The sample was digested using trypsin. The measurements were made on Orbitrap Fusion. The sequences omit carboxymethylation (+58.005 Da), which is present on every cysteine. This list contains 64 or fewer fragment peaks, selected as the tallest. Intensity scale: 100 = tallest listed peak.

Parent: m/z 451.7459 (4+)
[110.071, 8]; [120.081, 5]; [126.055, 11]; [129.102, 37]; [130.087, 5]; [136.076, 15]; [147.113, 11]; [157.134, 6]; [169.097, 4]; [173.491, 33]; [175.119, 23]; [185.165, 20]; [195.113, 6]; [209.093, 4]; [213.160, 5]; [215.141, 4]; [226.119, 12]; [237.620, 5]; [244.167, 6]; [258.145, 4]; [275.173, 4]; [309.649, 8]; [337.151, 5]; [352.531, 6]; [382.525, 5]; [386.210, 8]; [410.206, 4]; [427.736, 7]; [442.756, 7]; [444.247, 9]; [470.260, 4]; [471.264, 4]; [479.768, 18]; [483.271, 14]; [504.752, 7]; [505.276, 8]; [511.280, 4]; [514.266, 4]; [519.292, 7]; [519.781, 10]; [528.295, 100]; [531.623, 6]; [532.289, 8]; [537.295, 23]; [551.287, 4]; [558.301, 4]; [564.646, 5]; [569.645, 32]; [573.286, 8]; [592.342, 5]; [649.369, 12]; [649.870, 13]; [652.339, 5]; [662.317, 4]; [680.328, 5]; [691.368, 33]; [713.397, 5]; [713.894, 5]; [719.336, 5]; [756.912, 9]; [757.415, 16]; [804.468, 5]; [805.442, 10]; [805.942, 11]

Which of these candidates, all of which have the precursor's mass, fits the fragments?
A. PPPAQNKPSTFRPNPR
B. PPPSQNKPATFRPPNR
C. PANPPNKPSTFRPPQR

B, namely PPPSQNKPATFRPPNR. b and y ion matches: 9 for A, 15 for B and 3 for C.

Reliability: almost certain, 99%
Peak annotations:
y1+ 175.12
y3+ 386.21
y4+ 483.27
y7++ 444.25
y8++ 479.77
y9++ 528.30
y9+++ 352.53
y10++ 592.34
y11++ 649.37
y12++ 713.40
y13++ 756.91
y14++ 805.44
y14+++ 537.30
y15+++ 569.65
b2+ 195.11
y8-NH3++ 471.26
y9-H2O++ 519.29
y9-NH3++ 519.78
b12-H2O++ 652.34
PA internal 169.10
PPSQ internal 410.21
F immonium 120.08
y11++ isotope 649.87
y12++ isotope 713.89
y13++ isotope 757.42
y14++ isotope 805.94